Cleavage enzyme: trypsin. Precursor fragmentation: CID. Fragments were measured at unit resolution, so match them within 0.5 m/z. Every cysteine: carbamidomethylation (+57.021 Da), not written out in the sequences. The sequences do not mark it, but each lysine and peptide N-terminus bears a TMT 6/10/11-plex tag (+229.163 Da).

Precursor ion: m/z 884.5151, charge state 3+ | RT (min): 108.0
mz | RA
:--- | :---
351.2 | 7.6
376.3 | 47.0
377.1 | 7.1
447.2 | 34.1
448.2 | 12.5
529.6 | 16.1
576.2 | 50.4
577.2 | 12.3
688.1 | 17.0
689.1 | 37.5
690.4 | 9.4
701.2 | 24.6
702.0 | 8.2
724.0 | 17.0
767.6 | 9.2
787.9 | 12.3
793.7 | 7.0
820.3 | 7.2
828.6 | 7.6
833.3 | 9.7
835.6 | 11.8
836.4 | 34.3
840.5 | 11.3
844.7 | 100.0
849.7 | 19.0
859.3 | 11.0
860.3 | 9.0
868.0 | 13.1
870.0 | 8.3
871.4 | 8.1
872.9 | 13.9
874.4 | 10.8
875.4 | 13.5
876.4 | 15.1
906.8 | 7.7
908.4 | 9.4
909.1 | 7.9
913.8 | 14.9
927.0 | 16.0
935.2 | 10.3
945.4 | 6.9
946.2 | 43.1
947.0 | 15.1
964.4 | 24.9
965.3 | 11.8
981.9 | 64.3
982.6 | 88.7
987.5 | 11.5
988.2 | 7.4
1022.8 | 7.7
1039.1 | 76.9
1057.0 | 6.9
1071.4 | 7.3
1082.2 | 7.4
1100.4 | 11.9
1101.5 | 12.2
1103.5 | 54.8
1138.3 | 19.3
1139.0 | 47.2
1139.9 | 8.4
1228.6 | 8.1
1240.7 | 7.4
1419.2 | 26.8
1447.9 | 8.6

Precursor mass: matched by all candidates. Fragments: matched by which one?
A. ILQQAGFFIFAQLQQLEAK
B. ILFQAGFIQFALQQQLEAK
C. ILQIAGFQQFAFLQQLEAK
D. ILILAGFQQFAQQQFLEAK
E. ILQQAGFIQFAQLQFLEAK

E, i.e. ILQQAGFIQFAQLQFLEAK.

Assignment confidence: 0.99
Interpreted peaks: 844.7 = b13^2, 981.9 = b15^2, 1103.5 = b17^2, 576.2 = y3, 1139.0 = b18^2, 376.3 = y1, 689.1 = y4, 836.4 = y5, 447.2 = y2, 964.4 = y6, 688.1 = b10^2, 724.0 = b11^2, 448.2 = y2 iso1, 577.2 = y3 iso1, 787.9 = b12^2, 1100.4 = b8, 835.6 = b13-18^2, 965.3 = y6 iso1, 987.5 = b7, 840.5 = b6, 935.2 = y14^2, 833.3 = y12^2, 908.4 = b14^2, 1228.6 = b9, 906.8 = y13^2, 377.1 = y1 iso1